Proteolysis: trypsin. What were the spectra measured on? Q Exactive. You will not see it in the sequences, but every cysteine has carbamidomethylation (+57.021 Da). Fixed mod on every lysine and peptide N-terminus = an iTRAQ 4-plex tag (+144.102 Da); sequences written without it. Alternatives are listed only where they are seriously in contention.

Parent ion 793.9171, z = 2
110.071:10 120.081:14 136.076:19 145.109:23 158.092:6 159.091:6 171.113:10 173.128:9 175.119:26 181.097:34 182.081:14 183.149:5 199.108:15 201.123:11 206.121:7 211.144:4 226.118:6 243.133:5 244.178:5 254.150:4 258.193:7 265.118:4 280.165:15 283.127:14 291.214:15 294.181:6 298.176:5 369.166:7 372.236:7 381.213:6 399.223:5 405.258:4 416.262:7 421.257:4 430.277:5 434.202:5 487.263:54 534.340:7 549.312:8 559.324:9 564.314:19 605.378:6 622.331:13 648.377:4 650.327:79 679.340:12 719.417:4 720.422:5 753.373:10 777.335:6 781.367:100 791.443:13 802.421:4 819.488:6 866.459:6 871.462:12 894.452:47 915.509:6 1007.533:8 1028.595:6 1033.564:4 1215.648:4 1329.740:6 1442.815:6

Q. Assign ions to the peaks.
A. 182.081 = y1, 283.127 = y2, 244.178 = b1, 372.236 = b2, 487.263 = b3, 650.327 = b4, 781.367 = b5, 894.452 = b6, 1007.533 = b7, 265.118 = y2-H2O, 622.331 = a4, 753.373 = a5, 866.459 = a6, 171.113 = int PT-CO, 173.128 = int TV-CO, 181.097 = int PT-H2O, 183.149 = int LP-CO, 199.108 = int PT, 201.123 = int TV, 211.144 = int LP, 280.165 = int PTV-H2O, 298.176 = int PTV, 399.223 = int PTVT, 136.076 = Y immonium, 145.109 = whole tag

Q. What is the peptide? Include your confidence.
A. {"VQDYMILPTVTY": "99%"}

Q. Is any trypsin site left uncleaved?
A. The peptide contains none.

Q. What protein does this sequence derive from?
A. Beta-defensin 20 (Defb20, Q30KP3), residues 80 to 91.